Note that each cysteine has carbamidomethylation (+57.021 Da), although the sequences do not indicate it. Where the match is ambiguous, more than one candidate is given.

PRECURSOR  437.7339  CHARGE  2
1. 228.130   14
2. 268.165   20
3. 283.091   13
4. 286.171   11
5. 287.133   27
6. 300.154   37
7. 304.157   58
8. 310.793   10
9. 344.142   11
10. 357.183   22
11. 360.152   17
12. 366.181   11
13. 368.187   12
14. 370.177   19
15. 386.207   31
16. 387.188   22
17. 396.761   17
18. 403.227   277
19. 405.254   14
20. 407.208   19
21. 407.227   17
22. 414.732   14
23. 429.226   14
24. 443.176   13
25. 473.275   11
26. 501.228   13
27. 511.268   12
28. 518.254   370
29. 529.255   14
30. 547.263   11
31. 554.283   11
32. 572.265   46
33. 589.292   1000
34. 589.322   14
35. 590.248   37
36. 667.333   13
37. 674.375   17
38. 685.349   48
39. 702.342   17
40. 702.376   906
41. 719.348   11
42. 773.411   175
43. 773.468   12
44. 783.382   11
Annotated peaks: y2 at 304.157 | y3 at 403.227 | y4 at 518.254 | y5 at 589.292 | y6 at 702.376 | y7 at 773.411 | b3 at 286.171 | y2-NH3 at 287.133 | y4-NH3 at 501.228 | y5-NH3 at 572.265 | y6-NH3 at 685.349 | b3-H2O at 268.165 | internal-LAD at 300.154 | internal-DVE at 344.142
Likeliest peptide: TALADVER - confident, 99%
Molecular formula: C36H63N11O14 | Theoretical neutral mass: 873.4556 Da | Mass error: -2.7 ppm | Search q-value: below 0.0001

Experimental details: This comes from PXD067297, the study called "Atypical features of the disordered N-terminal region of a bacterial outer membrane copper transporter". The sample derives from Caulobacter vibrioides NA1000. Sample details: strain: NA1000; medium: PYE. The peptides come from proteins digested with trypsin. Run on timsTOF Pro.